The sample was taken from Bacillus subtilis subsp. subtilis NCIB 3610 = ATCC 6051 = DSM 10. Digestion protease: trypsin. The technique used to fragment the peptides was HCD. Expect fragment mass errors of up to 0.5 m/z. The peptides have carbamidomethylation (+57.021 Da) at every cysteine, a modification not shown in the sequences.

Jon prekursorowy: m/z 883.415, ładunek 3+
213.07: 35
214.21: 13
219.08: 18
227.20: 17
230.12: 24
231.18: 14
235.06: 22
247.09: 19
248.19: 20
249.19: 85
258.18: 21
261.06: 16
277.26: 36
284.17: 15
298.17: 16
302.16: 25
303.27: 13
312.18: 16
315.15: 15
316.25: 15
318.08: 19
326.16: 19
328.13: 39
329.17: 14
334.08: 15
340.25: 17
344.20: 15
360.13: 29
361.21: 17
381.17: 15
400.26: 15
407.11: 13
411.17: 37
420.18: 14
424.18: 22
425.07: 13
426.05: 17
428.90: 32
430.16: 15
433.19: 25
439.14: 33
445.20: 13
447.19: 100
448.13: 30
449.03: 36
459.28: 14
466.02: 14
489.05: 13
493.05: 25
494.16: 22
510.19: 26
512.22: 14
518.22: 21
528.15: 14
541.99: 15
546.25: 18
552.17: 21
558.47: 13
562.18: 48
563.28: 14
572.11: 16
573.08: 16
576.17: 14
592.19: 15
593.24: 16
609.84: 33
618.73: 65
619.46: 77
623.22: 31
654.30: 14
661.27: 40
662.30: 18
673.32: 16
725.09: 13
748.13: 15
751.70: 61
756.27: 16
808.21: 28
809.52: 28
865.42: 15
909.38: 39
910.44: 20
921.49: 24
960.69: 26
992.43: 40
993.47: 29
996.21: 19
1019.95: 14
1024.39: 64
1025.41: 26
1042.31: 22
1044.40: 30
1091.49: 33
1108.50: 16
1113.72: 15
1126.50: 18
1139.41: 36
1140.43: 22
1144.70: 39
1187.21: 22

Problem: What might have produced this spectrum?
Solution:
  LYM(+15.99)SVDMEGISGLPDDTFVDSGKR (prob. 0.98)

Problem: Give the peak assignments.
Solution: y3 at 360.13, y4 at 447.19, y5 at 562.18, y6 at 661.27, y7 at 808.21, y8 at 909.38, y9 at 1024.39, y10 at 1139.41, y11^2+ at 618.73, y19^2+ at 1019.95, b3 at 424.18, b9 at 1042.31, b21^2+ at 1144.70, y4-NH3 at 430.16, b5-H2O at 592.19, a2 at 249.19, y4 13C at 448.13, y5 13C at 563.28, y6 13C at 662.30, y8 13C at 910.44, y9 13C at 1025.41, y10 13C at 1140.43

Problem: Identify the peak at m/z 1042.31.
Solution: m/z 1042.31 represents b9, namely the first 9 residues (LYMSVDMEG), charge 1+.